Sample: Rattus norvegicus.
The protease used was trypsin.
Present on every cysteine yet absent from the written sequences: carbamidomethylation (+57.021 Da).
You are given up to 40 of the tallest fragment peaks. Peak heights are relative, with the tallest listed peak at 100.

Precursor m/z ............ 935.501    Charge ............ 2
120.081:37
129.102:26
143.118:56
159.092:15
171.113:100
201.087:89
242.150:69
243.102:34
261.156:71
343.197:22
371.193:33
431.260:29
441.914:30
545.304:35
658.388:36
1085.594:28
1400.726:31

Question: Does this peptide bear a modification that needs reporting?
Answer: None to report.

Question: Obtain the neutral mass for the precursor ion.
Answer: 1868.987 Da. Working: subtract the proton mass 1.00728 from the m/z, then multiply by 2.

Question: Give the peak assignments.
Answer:
171.113 → b2
201.087 → int. AE
261.156 → y2
242.150 → b3
143.118 → a2
658.388 → y6
545.304 → y5
371.193 → b4
1400.726 → y13
431.260 → y4
1085.594 → y10
129.102 → y1-H2O
343.197 → y3-NH3

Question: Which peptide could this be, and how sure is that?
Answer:
  GLAEVSDIAEQVLNAVNK [0.99]

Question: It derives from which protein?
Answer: Retinoid-inducible serine carboxypeptidase (Scpep1, Q920A6), residues 226 to 243.

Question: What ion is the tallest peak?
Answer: m/z 171.113: b2, the first 2 residues (GL), charge 1+.

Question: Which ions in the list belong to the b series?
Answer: b2, b3 and b4.

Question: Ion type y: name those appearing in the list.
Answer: y2, y4, y5, y6, y10 and y13.